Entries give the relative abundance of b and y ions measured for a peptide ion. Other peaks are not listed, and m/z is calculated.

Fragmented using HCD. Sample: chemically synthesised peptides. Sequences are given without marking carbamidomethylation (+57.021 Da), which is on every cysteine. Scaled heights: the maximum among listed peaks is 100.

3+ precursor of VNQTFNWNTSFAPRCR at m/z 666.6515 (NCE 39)
175.119 100 y1
214.119 46 b2
246.129 8 y3²⁺
330.174 13 y5²⁺
335.150 19 y2
342.177 13 b3
403.708 8 y6²⁺
447.224 17 y7²⁺
497.748 32 y8²⁺
554.769 67 y9²⁺
588.303 23 y4
647.809 83 y10²⁺
659.341 21 y5
704.831 95 y11²⁺
778.365 89 y12²⁺
806.409 16 y6
828.889 79 y13²⁺
892.918 26 y14²⁺
893.441 29 y7
949.939 20 y15²⁺
994.489 15 y8
1294.611 9 y10

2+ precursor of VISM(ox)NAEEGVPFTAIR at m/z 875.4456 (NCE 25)
175.119 5 y1
213.160 3 b2
288.203 3 y2
300.192 2 b3
359.240 5 y3
447.227 2 b4
460.288 5 y4
561.270 3 b5
607.356 2 y5
632.307 6 b6
704.409 100 y6
725.853 2 y13²⁺
761.350 4 b7
769.369 13 y14²⁺
803.477 5 y7
825.911 2 y15²⁺
860.499 27 y8
890.392 4 b8
947.414 6 b9
989.541 20 y9
1046.482 14 b10
1118.584 26 y10
1189.621 10 y11
1303.664 11 y12
1450.699 1 y13
1537.732 6 y14

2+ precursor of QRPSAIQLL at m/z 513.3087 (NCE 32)
132.102 22 y1
245.186 30 y2
285.167 10 b2
327.190 10 b6²⁺
382.220 10 b3
391.219 15 b7²⁺
447.761 6 b8²⁺
540.289 53 b5
653.373 59 b6
781.432 100 b7
894.516 10 b8

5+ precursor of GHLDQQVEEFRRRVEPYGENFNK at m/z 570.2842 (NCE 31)
147.113 47 y1
195.088 100 b2
212.103 1 b4²⁺
261.156 17 y2
276.132 9 b5²⁺
308.172 20 b3
340.162 2 b6²⁺
389.696 1 b7²⁺
408.224 13 y3
423.199 20 b4
484.727 3 y8²⁺
522.267 20 y4
551.257 11 b5
604.648 3 y14³⁺
627.322 9 b15³⁺
651.310 9 y5
676.833 10 y11²⁺
679.316 13 b6
690.677 16 y16³⁺
708.331 17 y6
714.028 3 b17³⁺
723.699 21 y17³⁺
733.035 3 b18³⁺
766.386 10 y18³⁺
776.049 14 b19³⁺
809.072 8 y19³⁺
814.063 21 b20³⁺
847.414 9 y20³⁺
968.447 7 y8

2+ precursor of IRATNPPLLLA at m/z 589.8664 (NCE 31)
203.139 45 y2
316.223 3 y3
327.190 29 b6²⁺
375.716 36 b7²⁺
432.259 65 b8²⁺
442.277 2 b4
488.801 35 b9²⁺
526.360 1 y5
545.343 15 b10²⁺
556.320 45 b5
623.413 15 y6
653.373 4 b6
750.426 2 b7
863.510 79 b8
976.594 100 b9